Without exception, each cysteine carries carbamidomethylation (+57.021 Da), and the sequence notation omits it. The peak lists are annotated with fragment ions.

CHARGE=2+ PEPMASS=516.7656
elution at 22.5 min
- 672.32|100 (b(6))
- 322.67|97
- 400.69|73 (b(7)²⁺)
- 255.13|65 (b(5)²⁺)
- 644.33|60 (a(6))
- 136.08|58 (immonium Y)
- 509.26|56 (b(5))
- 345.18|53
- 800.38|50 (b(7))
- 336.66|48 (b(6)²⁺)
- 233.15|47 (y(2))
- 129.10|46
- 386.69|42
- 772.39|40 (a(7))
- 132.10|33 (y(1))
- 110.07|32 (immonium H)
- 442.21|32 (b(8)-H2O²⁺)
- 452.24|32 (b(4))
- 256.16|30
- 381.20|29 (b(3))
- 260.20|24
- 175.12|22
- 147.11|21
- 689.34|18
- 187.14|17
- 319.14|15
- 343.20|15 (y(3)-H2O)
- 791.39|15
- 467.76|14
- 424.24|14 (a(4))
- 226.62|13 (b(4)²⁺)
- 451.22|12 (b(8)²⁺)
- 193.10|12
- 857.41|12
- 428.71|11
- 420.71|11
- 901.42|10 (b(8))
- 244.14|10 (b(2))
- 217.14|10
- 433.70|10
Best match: RSHAGYQTI
ID confidence: high
Alternative assignments: n/a
Calculated mass: 1031.5148 Da | Explained intensity: 63% | Cleavages seen: 7 of 8 | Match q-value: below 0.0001 | From protein: Lysosome-associated membrane glycoprotein 1 (LAMP1, P11279) | Location: 409-417 | Taxon: Homo sapiens | Measured neutral mass: 1031.517 Da | Order taken from the database: R1-S2

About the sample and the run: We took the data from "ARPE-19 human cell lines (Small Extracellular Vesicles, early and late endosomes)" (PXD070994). organism=Homo sapiens. Proteins were cut into peptides with trypsin. Data were collected on Q Exactive HF.